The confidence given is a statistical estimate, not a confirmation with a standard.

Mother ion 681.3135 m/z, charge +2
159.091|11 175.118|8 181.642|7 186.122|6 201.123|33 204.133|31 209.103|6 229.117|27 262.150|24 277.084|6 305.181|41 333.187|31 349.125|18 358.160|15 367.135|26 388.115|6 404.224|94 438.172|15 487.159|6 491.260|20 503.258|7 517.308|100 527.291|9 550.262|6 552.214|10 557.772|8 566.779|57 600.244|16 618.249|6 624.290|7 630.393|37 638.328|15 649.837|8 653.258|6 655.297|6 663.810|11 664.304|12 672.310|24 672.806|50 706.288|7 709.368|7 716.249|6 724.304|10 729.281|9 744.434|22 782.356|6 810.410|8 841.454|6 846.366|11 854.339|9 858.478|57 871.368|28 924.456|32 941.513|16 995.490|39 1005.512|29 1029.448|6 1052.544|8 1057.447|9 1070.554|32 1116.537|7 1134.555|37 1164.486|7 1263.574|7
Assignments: 204.133: y2 +GK; 305.181: y3 +T; 491.260: y4 +W; 638.328: y5 +F; 709.368: y6 +A; 810.410: y7 +T; 924.456: y8 +N; 995.490: y9 +A; 566.779: y10^2+ +H; 624.290: y11^2+ +D; 367.135: b3 +NDH; 438.172: b4 +A; 552.214: b5 +N; 653.258: b6 +T; 724.304: b7 +A; 871.368: b8 +F; 1057.447: b9 +W; 186.122: y2-H2O; 557.772: y10-H2O^2+; 349.125: b3-H2O; 706.288: b7-H2O; 854.339: b8-NH3; 1029.448: a9; 672.310: parent-H2O^2+; 672.806: parent-NH3^2+; 159.091: immonium W
Putative peptide: NDHANTAFWTGK, probability 99%
Calculated mass: 1360.6160 Da
Error: -2.6 ppm
Intensity explained: 40%
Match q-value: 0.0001
Precursor neutral mass: 1360.612 Da

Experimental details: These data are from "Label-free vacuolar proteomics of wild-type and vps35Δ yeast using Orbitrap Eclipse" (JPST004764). The sample under study is from Saccharomyces cerevisiae. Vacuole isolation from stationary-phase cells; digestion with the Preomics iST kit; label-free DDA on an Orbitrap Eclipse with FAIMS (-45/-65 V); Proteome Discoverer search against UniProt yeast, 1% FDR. Conditions of this sample: strain: BY4741; material: isolated vacuoles; genotype: vps35 deletion; time: stationary phase. Protease for the digest: trypsin. The instrument in this experiment was Orbitrap Eclipse; ions were fragmented by HCD.